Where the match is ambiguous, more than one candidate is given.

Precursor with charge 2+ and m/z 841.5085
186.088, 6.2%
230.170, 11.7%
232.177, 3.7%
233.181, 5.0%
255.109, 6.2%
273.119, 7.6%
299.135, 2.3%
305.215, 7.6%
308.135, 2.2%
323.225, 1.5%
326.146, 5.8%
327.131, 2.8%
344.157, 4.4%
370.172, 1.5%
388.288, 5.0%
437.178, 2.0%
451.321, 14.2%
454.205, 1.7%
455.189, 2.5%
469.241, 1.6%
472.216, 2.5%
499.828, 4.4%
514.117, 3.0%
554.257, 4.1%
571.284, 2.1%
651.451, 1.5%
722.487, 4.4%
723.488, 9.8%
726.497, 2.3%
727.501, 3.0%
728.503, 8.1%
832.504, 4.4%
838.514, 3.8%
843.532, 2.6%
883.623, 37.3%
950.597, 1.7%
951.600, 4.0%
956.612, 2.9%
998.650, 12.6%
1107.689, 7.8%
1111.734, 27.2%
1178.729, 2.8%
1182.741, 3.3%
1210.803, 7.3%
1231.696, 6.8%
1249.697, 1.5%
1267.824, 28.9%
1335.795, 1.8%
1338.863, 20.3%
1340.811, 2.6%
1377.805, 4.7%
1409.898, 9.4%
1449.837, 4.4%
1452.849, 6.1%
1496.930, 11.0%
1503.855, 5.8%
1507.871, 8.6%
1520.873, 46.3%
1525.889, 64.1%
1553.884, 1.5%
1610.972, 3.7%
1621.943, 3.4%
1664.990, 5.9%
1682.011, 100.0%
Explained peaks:
  1682.011 precursor+
  883.623 y2+
  1267.824 y6+
  1111.734 y4+
  1338.863 y7+
  451.321 y1+
  998.650 y3+
  1496.930 y9+
  1409.898 y8+
  305.215 cleaved tag
  273.119 b3+
  1210.803 y5+
  1231.696 b10+
  255.109 b3-H2O+
  186.088 b2+
  326.146 b4-H2O+
  344.157 b4+
  832.504 precursor-H2O++
  554.257 b7-NH3+
  1610.972 y10+
  327.131 b4-NH3+
  455.189 b6-NH3+
  472.216 b6+
  571.284 b7+
  454.205 b6-H2O+
Putative peptide: ANSAAGVLDK[+304.2071]K[+304.2071]
Estimated probability: 99%
Could also be: n/a
Mods: a TMTpro tag on K10 and a TMTpro tag on K11
Calculated mass: 1681.0020 Da
Error: +0.3 ppm
Order taken from the database: none

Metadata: Biological source: Python bivittatus. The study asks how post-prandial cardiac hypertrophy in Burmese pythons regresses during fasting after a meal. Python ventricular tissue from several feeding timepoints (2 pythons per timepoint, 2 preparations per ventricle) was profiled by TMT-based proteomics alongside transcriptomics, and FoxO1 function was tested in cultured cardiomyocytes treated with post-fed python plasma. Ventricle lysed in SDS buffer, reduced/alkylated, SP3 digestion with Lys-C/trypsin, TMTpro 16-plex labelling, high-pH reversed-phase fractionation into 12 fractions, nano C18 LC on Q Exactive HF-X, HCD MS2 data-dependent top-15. Recorded for this sample: material: heart ventricle tissue; mixed: pooled feeding timepoints (TMT multiplex). Protease for the digest: trypsin. The spectra were recorded on Q Exactive HF-X. Multiply charged fragments may be listed at their singly charged m/z, since the data were charge-deconvoluted.